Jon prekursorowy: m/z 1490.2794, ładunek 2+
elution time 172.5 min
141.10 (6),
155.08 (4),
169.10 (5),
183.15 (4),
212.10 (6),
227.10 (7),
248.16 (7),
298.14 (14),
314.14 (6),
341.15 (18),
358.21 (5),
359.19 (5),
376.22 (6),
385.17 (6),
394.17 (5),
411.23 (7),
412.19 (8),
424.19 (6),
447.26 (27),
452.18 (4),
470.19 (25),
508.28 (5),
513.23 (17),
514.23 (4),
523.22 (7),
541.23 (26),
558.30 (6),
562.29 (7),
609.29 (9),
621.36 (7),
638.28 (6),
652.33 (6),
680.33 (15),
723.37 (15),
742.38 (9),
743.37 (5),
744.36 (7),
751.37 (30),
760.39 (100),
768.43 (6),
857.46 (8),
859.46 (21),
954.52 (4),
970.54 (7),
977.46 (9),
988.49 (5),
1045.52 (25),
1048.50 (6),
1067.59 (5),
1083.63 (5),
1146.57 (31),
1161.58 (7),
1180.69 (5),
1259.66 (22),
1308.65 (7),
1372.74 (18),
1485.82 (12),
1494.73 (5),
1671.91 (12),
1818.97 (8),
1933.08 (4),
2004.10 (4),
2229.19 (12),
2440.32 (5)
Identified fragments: 248.16 y2+; 376.22 y3+; 447.26 y4+; 562.29 y5+; 760.39 y7+; 859.46 y8+; 988.49 y9+; 1045.52 y10+; 1146.57 y11+; 1259.66 y12+; 1372.74 y13+; 1485.82 y14+; 1671.91 y15+; 1818.97 y16+; 2229.19 y20+; 169.10 b2+; 412.19 b5+; 541.23 b6+; 638.28 b7+; 751.37 b8+; 977.46 b10+; 1048.50 b11+; 1161.58 b12+; 1308.65 b13+; 1494.73 b14+; 358.21 y3-H2O+; 359.19 y3-NH3+; 742.38 y7-H2O+; 743.37 y7-NH3+; 394.17 b5-H2O+; 523.22 b6-H2O+; 141.10 a2+; 513.23 a6+; 723.37 a8+; 155.08 internal-PG; 212.10 internal-PGG; 227.10 internal-EP; 298.14 internal-PEA; 314.14 internal-PTD; 341.15 internal-PGGE; 385.17 internal-PTDA; 411.23 internal-LPEA; 470.19 internal-PGGEE; 508.28 internal-PLPEA; 558.30 internal-PEALF; 621.36 internal-PLPEAL
Top candidate: APGGEEPLPEALFWLLLTGEVPTDAQTK
Posterior probability: 99%
Alternative assignments: -
PTMs: none | Explained intensity: 85% | Cleavages seen: 21 of 27 | From protein: Citrate synthase (CIT1, A0A1D8PSH3) | Location: 107-134 | Taxon: Candida albicans | Residues the ladder does not order: A1-P2, G3-E5, P9-E10, P22-T23, T27-K28

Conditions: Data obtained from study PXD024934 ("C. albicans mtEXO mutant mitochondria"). Sampled organism(s): Candida albicans. Protein digestion was performed with trypsin. Spectra from LTQ Orbitrap Elite, fragmentation method HCD.